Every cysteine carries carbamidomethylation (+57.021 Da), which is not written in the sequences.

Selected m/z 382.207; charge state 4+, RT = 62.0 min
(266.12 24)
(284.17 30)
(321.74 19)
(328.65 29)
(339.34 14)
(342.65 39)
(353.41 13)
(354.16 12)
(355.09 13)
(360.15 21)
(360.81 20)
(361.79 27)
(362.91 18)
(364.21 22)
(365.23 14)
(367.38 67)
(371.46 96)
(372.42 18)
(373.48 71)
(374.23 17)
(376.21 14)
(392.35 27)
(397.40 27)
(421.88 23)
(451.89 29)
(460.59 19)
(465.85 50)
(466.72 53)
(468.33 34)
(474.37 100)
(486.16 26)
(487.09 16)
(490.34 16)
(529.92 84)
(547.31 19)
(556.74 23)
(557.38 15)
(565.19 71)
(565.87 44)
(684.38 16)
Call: [Carbamyl]-ERFAHVFQAIHK
Confidence: 45%
Lower-ranked matches: anything else, probability 55%
Measured neutral mass: 1524.799 Da
Annotated peaks: 284.17 = y2 | 342.65 = b5^2 | 392.35 = b6^2 | 397.40 = y3 | 421.88 = y7^2 | 465.85 = b7^2 | 468.33 = y4 | 490.34 = y8^2 | 529.92 = b8^2 | 547.31 = b4 | 565.19 = b9^2 | 684.38 = b5

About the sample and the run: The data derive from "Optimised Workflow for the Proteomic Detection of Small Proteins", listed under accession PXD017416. The sample material stems from Bacillus subtilis subsp. subtilis str. 168. The sample: strain: 168 trp+; material: cells; extract: Lys-C digest; method: LTQ Orbitrap Elite, CID. Fragmentation method: CID. Fragment m/z values are accurate only to about 0.5.